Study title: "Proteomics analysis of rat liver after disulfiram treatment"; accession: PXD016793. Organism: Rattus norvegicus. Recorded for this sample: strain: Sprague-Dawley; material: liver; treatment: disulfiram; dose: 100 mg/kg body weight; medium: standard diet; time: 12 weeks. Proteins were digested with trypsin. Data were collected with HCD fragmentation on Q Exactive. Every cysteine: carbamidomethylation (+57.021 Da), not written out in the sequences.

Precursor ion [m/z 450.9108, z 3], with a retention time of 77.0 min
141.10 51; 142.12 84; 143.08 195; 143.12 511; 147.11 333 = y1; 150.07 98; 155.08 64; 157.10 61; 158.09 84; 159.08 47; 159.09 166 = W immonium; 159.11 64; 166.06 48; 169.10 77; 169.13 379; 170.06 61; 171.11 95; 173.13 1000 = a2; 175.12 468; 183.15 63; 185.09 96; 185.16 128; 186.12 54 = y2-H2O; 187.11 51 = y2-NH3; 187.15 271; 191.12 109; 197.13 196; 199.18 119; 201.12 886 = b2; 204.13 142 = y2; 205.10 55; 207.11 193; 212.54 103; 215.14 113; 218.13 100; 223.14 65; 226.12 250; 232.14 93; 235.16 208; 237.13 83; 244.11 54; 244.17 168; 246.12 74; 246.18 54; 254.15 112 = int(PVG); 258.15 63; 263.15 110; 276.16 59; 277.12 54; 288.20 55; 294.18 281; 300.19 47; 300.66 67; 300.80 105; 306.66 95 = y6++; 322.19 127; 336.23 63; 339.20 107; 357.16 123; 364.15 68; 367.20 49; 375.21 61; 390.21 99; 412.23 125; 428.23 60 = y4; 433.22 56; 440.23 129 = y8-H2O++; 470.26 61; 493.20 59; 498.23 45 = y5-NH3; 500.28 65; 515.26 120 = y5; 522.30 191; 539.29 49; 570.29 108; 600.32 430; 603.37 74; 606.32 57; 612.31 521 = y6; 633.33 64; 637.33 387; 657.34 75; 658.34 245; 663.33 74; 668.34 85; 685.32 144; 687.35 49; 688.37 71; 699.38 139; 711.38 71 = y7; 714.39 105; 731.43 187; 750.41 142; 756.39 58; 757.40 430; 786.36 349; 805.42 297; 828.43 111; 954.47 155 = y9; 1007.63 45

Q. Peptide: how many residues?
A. The peptide is 13 residues long.

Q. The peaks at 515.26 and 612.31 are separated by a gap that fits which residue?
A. The separation is 97.05, consistent with proline (P) at residue mass 97.05.

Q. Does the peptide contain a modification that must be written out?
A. Modifications to report: none.

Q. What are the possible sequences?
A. LSPVGWVPSSHGK
How sure: secure, 99%

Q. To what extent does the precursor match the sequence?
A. Compared with the calculated m/z (450.9103), the error amounts to +1.0 ppm.